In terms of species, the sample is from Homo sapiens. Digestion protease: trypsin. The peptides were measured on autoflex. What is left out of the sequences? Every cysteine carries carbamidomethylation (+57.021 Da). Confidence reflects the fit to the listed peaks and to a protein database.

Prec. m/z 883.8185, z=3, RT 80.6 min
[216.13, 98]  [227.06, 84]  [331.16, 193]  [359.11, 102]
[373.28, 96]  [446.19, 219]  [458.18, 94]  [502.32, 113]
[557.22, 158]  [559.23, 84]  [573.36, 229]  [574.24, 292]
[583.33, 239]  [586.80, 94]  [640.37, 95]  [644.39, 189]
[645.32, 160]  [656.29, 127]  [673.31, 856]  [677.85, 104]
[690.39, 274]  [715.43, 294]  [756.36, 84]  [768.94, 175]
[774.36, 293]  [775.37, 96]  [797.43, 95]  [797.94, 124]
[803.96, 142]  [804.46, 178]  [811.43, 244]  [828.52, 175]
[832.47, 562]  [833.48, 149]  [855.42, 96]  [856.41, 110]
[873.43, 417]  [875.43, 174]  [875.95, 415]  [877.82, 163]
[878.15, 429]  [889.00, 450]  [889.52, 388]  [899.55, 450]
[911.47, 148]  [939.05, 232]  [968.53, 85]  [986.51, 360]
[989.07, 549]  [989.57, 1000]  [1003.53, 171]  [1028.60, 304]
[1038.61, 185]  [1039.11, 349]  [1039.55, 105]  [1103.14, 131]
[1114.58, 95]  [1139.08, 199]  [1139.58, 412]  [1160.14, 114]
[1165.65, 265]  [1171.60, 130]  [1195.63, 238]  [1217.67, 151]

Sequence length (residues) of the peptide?
Length: 26 residues.

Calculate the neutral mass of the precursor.
(m/z − 1.00728) × 3 = 2648.434 Da.

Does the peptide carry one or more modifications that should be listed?
No modification to report.

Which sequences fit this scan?
1. SKDDQVTVIGAGVTLHEALAAAELLK (confidence 99%)

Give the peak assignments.
y20(2+)+i at 989.57, b6 at 673.31, y17(2+) at 832.47, y20(2+) at 989.07, y9 at 899.55, y18(2+) at 889.00, parent-17(3+) at 878.15, b8 at 873.43, b17(2+) at 875.95, b23(2+)+i at 1139.58, b9 at 986.51, y21(2+)+i at 1039.11, y10 at 1028.60, y7 at 715.43, b7 at 774.36, b5 at 574.24, y13(2+) at 690.39, y11 at 1165.65, b16(2+) at 811.43, y11(2+) at 583.33, b24(2+) at 1195.63, y5 at 573.36, b4 at 446.19, b23(2+) at 1139.08, b3 at 331.16, y6 at 644.39, y21(2+) at 1038.61, y16(2+)+i at 804.46, y8 at 828.52, b20(2+) at 1003.53, parent-18(3+) at 877.82, a6 at 645.32, b5-17 at 557.22, y24(2+) at 1217.67, b18(2+) at 911.47, y16(2+) at 803.96, b12 at 1171.60, b6-17 at 656.29, y23(2+) at 1160.14, y4 at 502.32, b8-17 at 856.41, b14-17(2+) at 677.85, y3 at 373.28, b8-18 at 855.42, b11 at 1114.58, b7-18 at 756.36

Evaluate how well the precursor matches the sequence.
Taking 883.8201 as the calculated m/z, the error equals -1.8 ppm.

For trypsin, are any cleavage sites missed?
1 found, after K2.

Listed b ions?
b3, b4, b5, b6, b7, b8, b9, b11, b12, b16, b17, b18, b20, b23 and b24.